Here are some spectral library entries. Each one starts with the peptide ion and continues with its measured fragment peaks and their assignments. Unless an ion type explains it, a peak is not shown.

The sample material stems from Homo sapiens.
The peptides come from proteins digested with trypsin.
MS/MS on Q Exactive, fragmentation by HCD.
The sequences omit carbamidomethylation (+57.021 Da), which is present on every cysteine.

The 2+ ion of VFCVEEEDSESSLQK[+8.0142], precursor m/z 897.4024
<pre>
[101.071,15] <imm(Q)>
[120.081,90] <imm(F)>
[133.043,100] <imm(C(cam))>
[137.116,23] <y1-H2O>
[155.127,19] <y1>
[219.149,91] <a2>
[232.111,95] <int. CV-CO>
[247.144,62] <b2>
[260.106,38] <int. CV>
[265.175,14] <y2-H2O>
[266.158,24] <y2-NH3>
[283.185,22] <y2>
[308.106,35] <int. FC>
[379.179,12] <a3>
[389.148,22] <int. CVE>
[396.271,15] <y3>
[407.174,96] <b3>
[483.302,24] <y4>
[570.334,34] <y5>
[699.369,10] <y6>
[786.409,28] <y7>
[901.432,27] <y8>
[1012.471,11] <y9-H2O>
[1030.476,39] <y9>
[1159.517,42] <y10>
[1270.548,21] <y11-H2O>
[1288.560,63] <y11>
[1387.635,32] <y12>
</pre>
Estimated confidence: 99%

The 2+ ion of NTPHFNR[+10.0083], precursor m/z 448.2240
<pre>
[110.072,41] <imm(H)>
[185.127,38] <y1>
[188.103,54] <a2>
[216.097,11] <b2>
[292.152,70] <y4²⁺>
[340.678,46] <y5²⁺>
[446.236,70] <y3>
[583.299,69] <y4>
[680.352,100] <y5>
</pre>
Estimated confidence: 95%

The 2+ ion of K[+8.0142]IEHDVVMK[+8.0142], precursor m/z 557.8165
<pre>
[104.053,6] <imm(M)>
[110.071,7] <imm(H)>
[137.116,100] <y1-H2O>
[155.126,32] <y1>
[286.166,21] <y2>
[365.701,15] <b6²⁺>
[382.133,7] <int. EHD>
[631.324,8] <b5>
[712.369,5] <b6-H2O>
[730.385,7] <b6>
[736.381,6] <y6>
[829.465,7] <b7>
[865.420,20] <y7>
</pre>
Estimated confidence: 99%